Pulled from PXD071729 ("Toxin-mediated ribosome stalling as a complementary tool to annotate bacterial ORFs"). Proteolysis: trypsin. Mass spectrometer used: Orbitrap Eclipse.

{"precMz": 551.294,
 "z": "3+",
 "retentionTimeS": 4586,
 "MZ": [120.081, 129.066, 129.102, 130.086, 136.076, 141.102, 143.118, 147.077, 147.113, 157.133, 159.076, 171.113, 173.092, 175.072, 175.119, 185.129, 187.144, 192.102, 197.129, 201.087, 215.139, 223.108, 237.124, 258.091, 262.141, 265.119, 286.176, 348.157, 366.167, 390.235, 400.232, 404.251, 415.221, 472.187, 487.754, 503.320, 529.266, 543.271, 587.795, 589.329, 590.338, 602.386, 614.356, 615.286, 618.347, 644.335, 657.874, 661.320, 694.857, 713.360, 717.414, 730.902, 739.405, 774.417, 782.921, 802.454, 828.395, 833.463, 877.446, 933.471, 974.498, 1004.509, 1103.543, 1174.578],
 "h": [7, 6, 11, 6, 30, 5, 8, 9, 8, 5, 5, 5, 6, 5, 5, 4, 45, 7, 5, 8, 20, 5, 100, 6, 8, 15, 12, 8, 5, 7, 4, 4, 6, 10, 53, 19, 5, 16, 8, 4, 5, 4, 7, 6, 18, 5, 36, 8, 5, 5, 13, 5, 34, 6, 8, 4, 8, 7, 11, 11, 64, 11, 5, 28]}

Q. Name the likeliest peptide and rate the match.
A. {"SSYSDRPGTVVVGSIK": "99%"}

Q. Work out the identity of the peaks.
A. y1-H2O (129.10), y1-NH3 (130.09), immonium Y (136.08), a2 (147.08), y1 (147.11), b2 (175.07), y4 (404.25), y5 (503.32), y6 (602.39), y12++ (614.36), y13++ (657.87), y14++ (739.41), y15++ (782.92)
Likely co-fragmented peptide: TYTIAEPC[Carbamidomethyl]VDIKDK, charge 3, m/z 551.61; its peaks: y2 (262.14), b2 (265.12), b3 (366.17), y3 (390.24), y5 (618.35), y6 (717.41), y7 (877.45), y8 (974.50), y9 (1103.54), y10 (1174.58)